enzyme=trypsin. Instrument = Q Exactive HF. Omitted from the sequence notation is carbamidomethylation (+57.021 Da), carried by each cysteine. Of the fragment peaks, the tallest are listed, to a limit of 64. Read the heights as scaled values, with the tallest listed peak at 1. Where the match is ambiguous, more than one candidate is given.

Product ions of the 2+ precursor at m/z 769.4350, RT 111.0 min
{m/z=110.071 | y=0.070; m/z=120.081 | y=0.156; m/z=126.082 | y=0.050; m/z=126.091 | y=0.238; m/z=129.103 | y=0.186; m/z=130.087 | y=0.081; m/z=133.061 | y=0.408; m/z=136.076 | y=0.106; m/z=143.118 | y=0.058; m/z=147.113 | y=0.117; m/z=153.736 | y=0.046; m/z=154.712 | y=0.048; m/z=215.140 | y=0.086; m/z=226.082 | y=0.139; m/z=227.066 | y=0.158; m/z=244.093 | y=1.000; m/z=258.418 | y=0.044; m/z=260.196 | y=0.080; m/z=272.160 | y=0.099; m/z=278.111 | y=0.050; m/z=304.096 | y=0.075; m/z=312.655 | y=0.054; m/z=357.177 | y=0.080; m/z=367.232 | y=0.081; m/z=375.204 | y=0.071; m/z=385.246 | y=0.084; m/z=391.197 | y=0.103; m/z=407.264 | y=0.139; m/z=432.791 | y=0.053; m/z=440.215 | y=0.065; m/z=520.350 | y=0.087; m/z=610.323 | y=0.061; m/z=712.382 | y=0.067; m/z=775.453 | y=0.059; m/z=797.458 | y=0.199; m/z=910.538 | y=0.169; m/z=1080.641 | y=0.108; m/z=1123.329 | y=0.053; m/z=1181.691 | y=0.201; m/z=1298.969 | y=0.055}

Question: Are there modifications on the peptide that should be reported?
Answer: Yes. To be listed: acetylation on K5.

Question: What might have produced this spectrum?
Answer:
1) DQITK[+42.0106]LYNLFLK [0.99]

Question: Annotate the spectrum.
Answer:
ion	m/z
imm(F)	120.081
imm(K(ac)-NH3)	126.091
y1-H2O	129.103
y1-NH3	130.087
imm(Y)	136.076
imm(K(ac))	143.118
y1	147.113
int. IT	215.140
b2-H2O	226.082
b2-NH3	227.066
b2	244.093
y2	260.196
int. TK[+42.0106]	272.160
b3	357.177
int. ITK[+42.0106]-H2O	367.232
int. NLF	375.204
int. ITK[+42.0106]	385.246
int. LYN	391.197
y3	407.264
b4-H2O	440.215
y4	520.350
b5-H2O	610.323
y6	797.458
y7	910.538
y8	1080.641
y9	1181.691

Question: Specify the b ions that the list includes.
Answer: b2 and b3.

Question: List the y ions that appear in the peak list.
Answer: y1, y2, y3, y4, y6, y7, y8 and y9.